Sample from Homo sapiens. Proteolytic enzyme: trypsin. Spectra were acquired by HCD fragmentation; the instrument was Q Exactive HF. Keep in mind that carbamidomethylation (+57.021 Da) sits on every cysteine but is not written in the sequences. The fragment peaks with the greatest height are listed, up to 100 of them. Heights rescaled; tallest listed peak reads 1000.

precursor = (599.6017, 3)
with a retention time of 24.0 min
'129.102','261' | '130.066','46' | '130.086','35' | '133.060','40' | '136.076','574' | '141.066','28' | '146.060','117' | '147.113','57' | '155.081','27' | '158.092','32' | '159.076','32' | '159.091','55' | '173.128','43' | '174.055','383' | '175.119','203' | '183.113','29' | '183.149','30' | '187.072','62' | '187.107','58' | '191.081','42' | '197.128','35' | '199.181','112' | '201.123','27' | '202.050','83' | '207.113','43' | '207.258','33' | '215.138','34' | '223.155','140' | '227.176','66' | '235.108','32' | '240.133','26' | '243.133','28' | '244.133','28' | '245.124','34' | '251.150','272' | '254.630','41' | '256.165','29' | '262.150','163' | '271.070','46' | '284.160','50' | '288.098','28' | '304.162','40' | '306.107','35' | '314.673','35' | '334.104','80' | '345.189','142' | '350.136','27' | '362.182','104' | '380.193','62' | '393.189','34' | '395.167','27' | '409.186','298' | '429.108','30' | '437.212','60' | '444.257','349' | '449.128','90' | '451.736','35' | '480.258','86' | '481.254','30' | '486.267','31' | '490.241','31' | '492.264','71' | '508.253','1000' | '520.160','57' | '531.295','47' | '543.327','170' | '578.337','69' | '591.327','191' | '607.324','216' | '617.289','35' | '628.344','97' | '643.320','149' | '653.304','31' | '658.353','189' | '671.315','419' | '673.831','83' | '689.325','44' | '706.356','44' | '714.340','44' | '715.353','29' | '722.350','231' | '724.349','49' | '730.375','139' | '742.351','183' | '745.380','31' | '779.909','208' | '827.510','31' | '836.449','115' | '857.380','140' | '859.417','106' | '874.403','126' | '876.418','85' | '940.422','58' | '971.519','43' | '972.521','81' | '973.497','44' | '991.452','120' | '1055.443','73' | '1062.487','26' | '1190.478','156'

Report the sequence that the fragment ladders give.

Precursor m/z = 599.6017, charge = 3+, neutral mass = 1795.783 Da.

For the y series, read from the C-terminus and start from water plus a proton (19.018):
y1 175.119: +156.101 = R
y2 262.150: +87.031 = S
y3 409.186: +147.036 = M(+15.99)
y5 607.324: +198.138 = a mass that would fit V + V
y6 722.350: +115.026 = D
y? 940.422: +218.072 = possibly A + M(+15.99), or M + S
y? 1055.443: +115.021 = D
Remaining mass between the last y ion and MH+: 741.35 = an unresolved gap

Stepping through the b ions from the N-terminus, beginning from a proton (1.007):
b2 251.150: +250.143 = possibly H + L/I
b3 380.193: +129.043 = E
b4 437.212: +57.019 = G
b5 508.253: +71.041 = A
b6 671.315: +163.062 = Y
b7 742.351: +71.036 = A
b8 857.380: +115.029 = D
b10 1190.478: +333.098 = possibly M(+15.99) + W

These singly charged ions give only part of the sequence: [gap 250.143]EGAYAD[gap 218.072]D[gap 198.138]M(+15.99)SR.

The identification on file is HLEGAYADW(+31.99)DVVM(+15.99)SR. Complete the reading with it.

Gap 250.143 -> HL (250.143)
Gap 218.072 -> W(+31.99) (218.069)
Gap 198.138 -> VV (198.137)
Total: 1795.784 Da calculated, 1795.783 Da from the precursor.

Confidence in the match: 0.90
Annotation:
b5: 508.253
immonium Y: 136.076
b6: 671.315
y4-CH4SO: 444.257
y3: 409.186
b2: 251.150
y6: 722.350
y5: 607.324
y1: 175.119
y6-CH4SO: 658.353
b7: 742.351
y5-CH4SO: 543.327
y2: 262.150
b10: 1190.478
a6: 643.320
y3-CH4SO: 345.189
b8: 857.380
a2: 223.155
y8-CH4SO: 991.452
b3-H2O: 362.182
internal DW(+31.99)D: 449.128
a5: 480.258
y7-CH4SO: 876.418
internal DW(+31.99): 334.104
y8: 1055.443
internal EG: 187.072
b3: 380.193
b4: 437.212
y7: 940.422
immonium W: 159.091
b7-H2O: 724.349
internal AY-CO: 207.113
b5^2+: 254.630
y5^2+: 304.162
internal DW(+31.99)-CO: 306.107
internal LE-CO: 215.138
y2-NH3: 245.124
y1-NH3: 158.092
internal AY: 235.108
internal EG-CO: 159.076
b5-H2O: 490.241
b6-H2O: 653.304
internal LE: 243.133
internal YAD: 350.136
y9-CH4SO: 1062.487